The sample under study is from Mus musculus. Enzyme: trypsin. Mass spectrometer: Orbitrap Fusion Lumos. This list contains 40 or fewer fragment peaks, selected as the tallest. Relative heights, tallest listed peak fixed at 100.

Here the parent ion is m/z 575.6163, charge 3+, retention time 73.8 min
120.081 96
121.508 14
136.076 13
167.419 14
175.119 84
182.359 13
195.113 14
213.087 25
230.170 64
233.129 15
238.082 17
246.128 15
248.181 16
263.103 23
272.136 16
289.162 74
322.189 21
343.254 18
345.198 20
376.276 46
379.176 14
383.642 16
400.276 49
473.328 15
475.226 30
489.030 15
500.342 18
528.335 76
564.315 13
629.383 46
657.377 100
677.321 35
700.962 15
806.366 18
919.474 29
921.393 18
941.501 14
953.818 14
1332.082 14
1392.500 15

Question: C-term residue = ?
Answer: Arginine (R)

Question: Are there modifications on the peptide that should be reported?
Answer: Yes. Present: a TMT 6/10/11-plex tag on the N-terminus.

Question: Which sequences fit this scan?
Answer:
#1 [TMT6plex]-LGQEFDETTADNR (very strong)

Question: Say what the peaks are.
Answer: {"175.12": "y1", "289.16": "y2", "475.23": "y4", "677.32": "y6", "806.37": "y7", "921.39": "y8", "343.25": "b1", "400.28": "b2", "528.34": "b3", "657.38": "b4", "919.47": "b6", "272.14": "y2-NH3", "500.34": "a3", "629.38": "a4", "263.10": "internal FD", "120.08": "Imm-F", "230.17": "tag ion"}

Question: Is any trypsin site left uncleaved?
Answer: None present.

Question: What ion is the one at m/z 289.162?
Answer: m/z 289.162 is assigned as y2, that is, the last 2 residues (NR), charge 1+.

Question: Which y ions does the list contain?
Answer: y1, y2, y4, y6, y7 and y8.